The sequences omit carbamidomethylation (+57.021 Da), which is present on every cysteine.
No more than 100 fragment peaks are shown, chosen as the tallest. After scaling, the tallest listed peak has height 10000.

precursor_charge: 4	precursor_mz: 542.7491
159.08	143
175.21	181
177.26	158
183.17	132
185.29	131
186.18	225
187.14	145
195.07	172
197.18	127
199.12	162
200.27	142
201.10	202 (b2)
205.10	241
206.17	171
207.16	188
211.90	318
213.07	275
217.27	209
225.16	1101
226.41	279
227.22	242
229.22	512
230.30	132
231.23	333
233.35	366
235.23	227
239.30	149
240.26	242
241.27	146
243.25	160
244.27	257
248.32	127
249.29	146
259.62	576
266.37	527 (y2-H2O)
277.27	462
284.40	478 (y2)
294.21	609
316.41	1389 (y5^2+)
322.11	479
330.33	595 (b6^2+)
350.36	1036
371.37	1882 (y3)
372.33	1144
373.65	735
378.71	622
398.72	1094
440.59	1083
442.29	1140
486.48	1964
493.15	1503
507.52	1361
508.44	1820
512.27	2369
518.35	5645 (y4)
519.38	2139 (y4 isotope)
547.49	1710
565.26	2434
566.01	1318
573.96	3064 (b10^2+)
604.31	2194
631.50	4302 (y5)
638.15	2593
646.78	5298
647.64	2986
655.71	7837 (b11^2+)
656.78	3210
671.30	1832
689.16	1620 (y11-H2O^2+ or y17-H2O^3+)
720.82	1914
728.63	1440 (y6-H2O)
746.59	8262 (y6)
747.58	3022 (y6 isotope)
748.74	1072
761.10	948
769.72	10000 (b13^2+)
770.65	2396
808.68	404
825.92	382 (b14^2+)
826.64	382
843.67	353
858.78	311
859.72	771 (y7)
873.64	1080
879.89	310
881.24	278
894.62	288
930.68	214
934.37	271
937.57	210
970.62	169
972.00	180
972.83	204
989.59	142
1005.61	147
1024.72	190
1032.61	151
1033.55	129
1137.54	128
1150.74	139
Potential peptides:
  (+27.99)-GDSKKDDEENYLDLFSHK, probability 80%
  GDS(+27.99)KKDDEENYLDLFSHK, probability 5%
Protein match: KH domain-containing, RNA-binding, signal transduction-associated protein 1 (KHDRBS1, Q07666) | Residues: 135-152 | Species: Homo sapiens | Neutral mass: 2166.967 Da

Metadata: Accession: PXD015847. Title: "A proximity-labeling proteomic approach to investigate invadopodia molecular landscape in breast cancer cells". The origin of the sample is Homo sapiens. Recorded for this sample: strain: MDA-MB-231; material: cells; extract: avidin pulldown of biotinylated proteins. For digestion, trypsin was used. Measurements were performed with LTQ Orbitrap Velos as the instrument. Expect fragment mass errors of up to 0.5 m/z.